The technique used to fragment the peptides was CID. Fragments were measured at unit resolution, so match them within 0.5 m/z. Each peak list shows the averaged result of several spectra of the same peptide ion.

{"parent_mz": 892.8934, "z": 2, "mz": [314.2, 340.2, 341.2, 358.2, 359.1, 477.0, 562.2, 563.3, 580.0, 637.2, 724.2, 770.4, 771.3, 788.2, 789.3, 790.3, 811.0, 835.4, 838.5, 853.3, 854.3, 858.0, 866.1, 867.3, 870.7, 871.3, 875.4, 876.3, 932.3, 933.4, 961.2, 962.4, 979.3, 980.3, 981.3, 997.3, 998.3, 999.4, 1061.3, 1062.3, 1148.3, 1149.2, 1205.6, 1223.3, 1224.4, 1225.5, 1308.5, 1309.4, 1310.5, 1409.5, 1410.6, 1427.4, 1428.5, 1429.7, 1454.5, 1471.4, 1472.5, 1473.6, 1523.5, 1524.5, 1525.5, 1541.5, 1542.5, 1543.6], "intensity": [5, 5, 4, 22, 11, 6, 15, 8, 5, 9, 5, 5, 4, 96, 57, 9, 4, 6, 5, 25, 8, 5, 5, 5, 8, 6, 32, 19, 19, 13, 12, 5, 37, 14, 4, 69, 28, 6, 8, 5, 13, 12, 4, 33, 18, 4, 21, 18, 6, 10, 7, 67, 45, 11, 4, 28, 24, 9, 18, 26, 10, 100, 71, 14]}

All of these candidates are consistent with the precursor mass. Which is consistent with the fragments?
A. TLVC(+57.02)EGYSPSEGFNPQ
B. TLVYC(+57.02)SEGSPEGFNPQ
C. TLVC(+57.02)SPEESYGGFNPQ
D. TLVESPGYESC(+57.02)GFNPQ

Result: B, TLVYC(+57.02)SEGSPEGFNPQ. Matched b and y ions stand at 9 for A, 18 for B, 9 for C and 7 for D.

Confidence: high
Ion assignments: y3 +NPQ 358.2; y5 +GF 562.2; y7 +PE 788.2; y8 +S 875.4; y9 +G 932.3; y10 +E 1061.3; y11 +S 1148.3; y12 +C(+57.02) 1308.5; y13 +Y 1471.4; b3 +TLV 314.2; b4 +Y 477.0; b5 +C(+57.02) 637.2; b6 +S 724.2; b7 +E 853.3; b9 +GS 997.3; b11 +PE 1223.3; b13 +GF 1427.4; b14 +N 1541.5; y3-H2O 340.2; y7-H2O 770.4; y13-NH3 1454.5; b7-H2O 835.4; b9-H2O 979.3; b11-H2O 1205.6; b13-H2O 1409.5; b14-H2O 1523.5; b14-NH3 1524.5; y7 isotope 789.3; b7 isotope 854.3; y8 isotope 876.3; y9 isotope 933.4; b9-H2O isotope 980.3; b9 isotope 998.3; y10 isotope 1062.3; y11 isotope 1149.2; b11 isotope 1224.4; y12 isotope 1309.4; b13-H2O isotope 1410.6; b13 isotope 1428.5; y13 isotope 1472.5; b14-NH3 isotope 1525.5; b14 isotope 1542.5